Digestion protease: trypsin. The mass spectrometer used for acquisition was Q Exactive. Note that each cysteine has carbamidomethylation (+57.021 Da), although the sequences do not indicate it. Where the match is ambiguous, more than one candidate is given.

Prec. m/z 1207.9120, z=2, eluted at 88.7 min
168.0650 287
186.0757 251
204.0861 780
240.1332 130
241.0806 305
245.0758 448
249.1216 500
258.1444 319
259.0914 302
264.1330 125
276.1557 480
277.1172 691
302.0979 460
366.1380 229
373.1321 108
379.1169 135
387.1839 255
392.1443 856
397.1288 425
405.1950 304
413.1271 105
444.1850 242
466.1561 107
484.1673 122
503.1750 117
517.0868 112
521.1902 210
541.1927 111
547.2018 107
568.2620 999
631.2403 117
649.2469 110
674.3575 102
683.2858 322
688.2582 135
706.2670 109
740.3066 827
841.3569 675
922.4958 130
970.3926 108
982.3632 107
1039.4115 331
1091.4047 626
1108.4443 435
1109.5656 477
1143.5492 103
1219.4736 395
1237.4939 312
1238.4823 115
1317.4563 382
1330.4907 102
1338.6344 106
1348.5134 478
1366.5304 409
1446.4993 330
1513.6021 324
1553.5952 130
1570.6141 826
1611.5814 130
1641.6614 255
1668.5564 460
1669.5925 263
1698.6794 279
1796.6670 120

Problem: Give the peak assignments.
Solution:
276.1557 y2 +EK
405.1950 y3 +E
568.2620 y4 +Y
683.2858 y5 +D
740.3066 y6 +G
841.3569 y7 +T
970.3926 y8 +E
277.1172 b2 +FE
392.1443 b3 +D
521.1902 b4 +E
649.2469 b6 +GA
706.2670 b7 +G
982.3632 b9 +FE
258.1444 y2-H2O
387.1839 y3-H2O
1039.4115 y9-H3PO4
1611.5814 y13-H3PO4
1796.6670 y16-H3PO4
503.1750 b4-H2O
631.2403 b6-H2O
688.2582 b7-H2O
249.1216 a2
302.0979 int DEG
373.1321 int DEGA

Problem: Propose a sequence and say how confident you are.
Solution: FEDEGAGFEES(ph)S(ph)ETGDYEEK
Confidence: 99%
Runners-up: -

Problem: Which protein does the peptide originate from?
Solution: Microtubule-associated protein 1B (EGK_16567, G7MU92, Macaca mulatta), residues 926 to 945 (not unique: other genes encoding it, 1).

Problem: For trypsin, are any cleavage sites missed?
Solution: None were missed.

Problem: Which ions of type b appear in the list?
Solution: b2, b3, b4, b6, b7 and b9.

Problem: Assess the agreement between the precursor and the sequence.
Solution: theoretical_mz=1207.9091; error=+2.4 ppm.